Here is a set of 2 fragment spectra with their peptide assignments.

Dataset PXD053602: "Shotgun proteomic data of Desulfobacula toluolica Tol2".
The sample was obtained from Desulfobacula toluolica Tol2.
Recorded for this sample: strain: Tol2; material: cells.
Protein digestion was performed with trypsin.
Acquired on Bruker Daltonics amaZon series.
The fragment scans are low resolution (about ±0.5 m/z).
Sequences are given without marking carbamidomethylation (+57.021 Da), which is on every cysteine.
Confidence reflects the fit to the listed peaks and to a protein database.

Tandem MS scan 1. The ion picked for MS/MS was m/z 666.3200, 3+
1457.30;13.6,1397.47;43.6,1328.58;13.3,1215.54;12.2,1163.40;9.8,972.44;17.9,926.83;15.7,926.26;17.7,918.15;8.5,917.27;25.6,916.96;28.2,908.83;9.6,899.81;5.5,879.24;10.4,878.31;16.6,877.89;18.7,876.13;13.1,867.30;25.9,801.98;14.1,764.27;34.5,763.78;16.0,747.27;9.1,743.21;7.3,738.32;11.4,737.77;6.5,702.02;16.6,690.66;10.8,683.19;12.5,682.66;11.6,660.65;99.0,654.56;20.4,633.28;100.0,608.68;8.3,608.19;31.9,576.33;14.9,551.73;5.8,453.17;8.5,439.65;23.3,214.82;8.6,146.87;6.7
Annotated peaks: 146.87 -> y1 | 439.65 -> y8++ | 453.17 -> b4-H2O | 576.33 -> y5 | 608.19 -> b10-H2O++ | 633.28 -> y6 | 660.65 -> precursor-H2O+++ | 683.19 -> b11++ | 737.77 -> b13-H2O++ | 747.27 -> y7-NH3 or b13++ | 763.78 -> y13++ | 764.27 -> y7 | 801.98 -> b14-H2O++ | 867.30 -> b15-H2O++ | 876.13 -> b15++ | 877.89 -> y15++ | 878.31 -> y8 | 879.24 -> y8 M+1 | 916.96 -> b16-H2O++ | 972.44 -> b8-H2O | 1215.54 -> b10-H2O | 1397.47 -> y12
Best hit: EIDLEDKFENMGAQMVK [very strong]
Monoisotopic mass: 1995.9282 Da
Mass error: +5.0 ppm
Precursor neutral mass: 1995.938 Da

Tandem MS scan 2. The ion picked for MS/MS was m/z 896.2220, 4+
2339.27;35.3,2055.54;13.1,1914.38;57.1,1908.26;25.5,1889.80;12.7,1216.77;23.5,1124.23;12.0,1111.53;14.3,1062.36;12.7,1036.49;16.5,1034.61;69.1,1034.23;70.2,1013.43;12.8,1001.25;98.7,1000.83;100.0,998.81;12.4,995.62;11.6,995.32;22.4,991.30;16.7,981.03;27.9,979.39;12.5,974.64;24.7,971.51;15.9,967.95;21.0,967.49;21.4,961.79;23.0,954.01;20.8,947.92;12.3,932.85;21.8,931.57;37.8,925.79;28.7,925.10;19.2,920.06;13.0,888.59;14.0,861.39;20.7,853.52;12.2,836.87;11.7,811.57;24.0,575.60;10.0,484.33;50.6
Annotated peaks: 484.33 -> y4 | 811.57 -> y7 | 853.52 -> b8 | 861.39 -> b16++ | 931.57 -> y17++ | 954.01 -> b18++ | 981.03 -> y18++ | 1111.53 -> y20++ or b21-H2O++ | 1124.23 -> y31+++ | 1216.77 -> y22++ | 2339.27 -> b22
Best hit: VILAVNKDPEAPIFNVADYGIVGDLFEVVPVLR [strong]
Monoisotopic mass: 3580.9545 Da
Mass error: -26.7 ppm
Precursor neutral mass: 3580.859 Da